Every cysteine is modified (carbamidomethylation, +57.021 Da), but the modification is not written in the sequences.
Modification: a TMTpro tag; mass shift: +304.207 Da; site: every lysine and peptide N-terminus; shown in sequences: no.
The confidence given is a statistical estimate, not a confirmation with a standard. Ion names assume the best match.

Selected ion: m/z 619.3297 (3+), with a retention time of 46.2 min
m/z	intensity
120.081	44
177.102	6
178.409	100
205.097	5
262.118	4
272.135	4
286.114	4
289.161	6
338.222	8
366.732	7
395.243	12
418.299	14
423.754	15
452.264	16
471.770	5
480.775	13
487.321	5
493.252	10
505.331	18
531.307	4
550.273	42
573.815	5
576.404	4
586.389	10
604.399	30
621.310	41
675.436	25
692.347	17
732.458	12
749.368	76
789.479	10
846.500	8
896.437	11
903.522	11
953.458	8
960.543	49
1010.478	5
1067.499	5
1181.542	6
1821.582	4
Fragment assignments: 289.161 is y3 +GGR, 493.252 is y5 +GF, 550.273 is y6 +G, 621.310 is y7 +A, 692.347 is y8 +A, 749.368 is y9 +G, 896.437 is y10 +F, 953.458 is y11 +G, 1010.478 is y12 +G, 1067.499 is y13 +G, 1181.542 is y15 +GG, 418.299 is b1 +I, 505.331 is b2 +S, 604.399 is b3 +V, 675.436 is b4 +A, 732.458 is b5 +G, 789.479 is b6 +G, 846.500 is b7 +G, 903.522 is b8 +G, 960.543 is b9 +G, 272.135 is y3-NH3, 487.321 is b2-H2O, 586.389 is b3-H2O, 576.404 is a3, 177.102 is internal GF-CO, 205.097 is internal GF, 262.118 is internal GGF, 120.081 is immonium F
Peptide candidates:
- ISVAGGGGGFGAAGGFGGR: 99%
Intensity explained: 72%; Cleavages seen: 15 of 18; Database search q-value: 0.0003; From protein: Keratin, type II cytoskeletal 2 epidermal (KRT2, P35908); Protein's organism: Homo sapiens; Precursor neutral mass: 1854.967 Da; Peptide ends: one end was not made by the enzyme; Order taken from the database: G15-F16, G17-R19

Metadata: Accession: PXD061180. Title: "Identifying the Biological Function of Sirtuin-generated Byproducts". The sample was taken from Homo sapiens. Conditions of this sample: strain: HCT116; material: cell lysate; extract: soluble fraction after 48-58 °C heat gradient; multiplexed treatments: water control, O-acetyl-ADP-ribose, ADP-ribose, nicotinamide, NAD, AMP (1 mM each). Cleavage enzyme: trypsin. Spectra from Orbitrap Fusion Lumos, fragmentation method HCD.